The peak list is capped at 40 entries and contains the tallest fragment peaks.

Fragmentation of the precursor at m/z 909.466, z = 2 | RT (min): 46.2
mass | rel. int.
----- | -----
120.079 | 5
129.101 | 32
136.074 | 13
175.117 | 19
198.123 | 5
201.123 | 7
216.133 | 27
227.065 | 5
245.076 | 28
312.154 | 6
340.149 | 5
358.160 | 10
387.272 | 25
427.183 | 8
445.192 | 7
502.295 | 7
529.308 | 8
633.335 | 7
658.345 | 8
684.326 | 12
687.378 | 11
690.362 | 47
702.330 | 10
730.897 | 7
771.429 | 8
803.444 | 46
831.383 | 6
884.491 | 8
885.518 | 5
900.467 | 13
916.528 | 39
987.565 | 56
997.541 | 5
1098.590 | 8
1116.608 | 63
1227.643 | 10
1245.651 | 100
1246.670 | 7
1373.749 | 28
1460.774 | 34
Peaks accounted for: y1 175.117, y3 387.272, y4 502.295, y5 633.335, y6 690.362, y7 803.444, y8 916.528, y9 987.565, y10 1116.608, y11 1245.651, y12 1373.749, y12^2 687.378, y13 1460.774, y13^2 730.897, b2 245.076, b3 358.160, b4 445.192, b6 702.330, b7 831.383, y10-H2O 1098.590, y11-H2O 1227.643, b2-H2O 227.065, b3-H2O 340.149, b4-H2O 427.183, b6-H2O 684.326, prec-H2O^2 900.467, internal SK-H2O 198.123, internal IS 201.123, internal SK 216.133
Best candidate: EDISKEEALLGMDLVR - secure
Molecular formula: C77H132N20O28S
Share of listed intensity explained: 86%
Backbone bonds with an ion: 13 of 15
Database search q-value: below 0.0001
Protein match: Secernin-3 (Scrn3, Q3TMH2)
Observed mass: 1816.917 Da

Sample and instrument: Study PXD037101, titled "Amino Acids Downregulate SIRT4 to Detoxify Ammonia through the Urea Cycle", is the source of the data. The sample was obtained from Mus musculus. The study asks how amino acids regulate ammonia removal and shows that SIRT4 removes lysine carbamylation from ornithine transcarbamylase (OTC K307) to inactivate it. These two runs are carbamyl-lysine-enriched peptide analyses of mouse liver, used to screen for carbamylated proteins. Conditions of this sample: material: liver; extract: carbamyl-lysine peptide immunoenrichment. For digestion, trypsin was used. The spectra come from Orbitrap Fusion Lumos, and fragmentation was by HCD.